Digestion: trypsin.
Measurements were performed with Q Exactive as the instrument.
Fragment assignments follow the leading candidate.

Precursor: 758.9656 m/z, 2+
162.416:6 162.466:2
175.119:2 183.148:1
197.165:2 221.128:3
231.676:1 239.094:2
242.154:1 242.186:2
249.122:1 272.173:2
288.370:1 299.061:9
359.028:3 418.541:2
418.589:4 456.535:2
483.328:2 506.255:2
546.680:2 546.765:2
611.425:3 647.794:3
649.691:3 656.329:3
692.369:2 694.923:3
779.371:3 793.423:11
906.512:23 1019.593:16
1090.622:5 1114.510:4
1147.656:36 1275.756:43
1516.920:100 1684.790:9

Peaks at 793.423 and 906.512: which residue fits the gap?
The gap equals 113.089 and corresponds to leucine or isoleucine (L/I), which has a residue mass of 113.084.

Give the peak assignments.
175.12: y1
692.37: y6
793.42: y7
906.51: y8
1019.59: y9
1090.62: y10
1147.66: y11
1275.76: y12
694.92: y13²⁺
242.19: b2
611.43: b6
1516.92: precursor

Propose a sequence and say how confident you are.
KLKGAILTTMLATR (99%)

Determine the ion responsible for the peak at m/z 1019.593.
The annotation at m/z 1019.593 is y9, which stands for the last 9 residues (ILTTMLATR), charge 1+.

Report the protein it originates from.
calcium/calmodulin-dependent protein kinase (LOC113038291, A0A6P6IVJ7, Carassius auratus), residues 379 to 392; the same sequence is also encoded elsewhere (other genes: 2).

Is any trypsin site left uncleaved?
2 left uncut: after K1 and K3.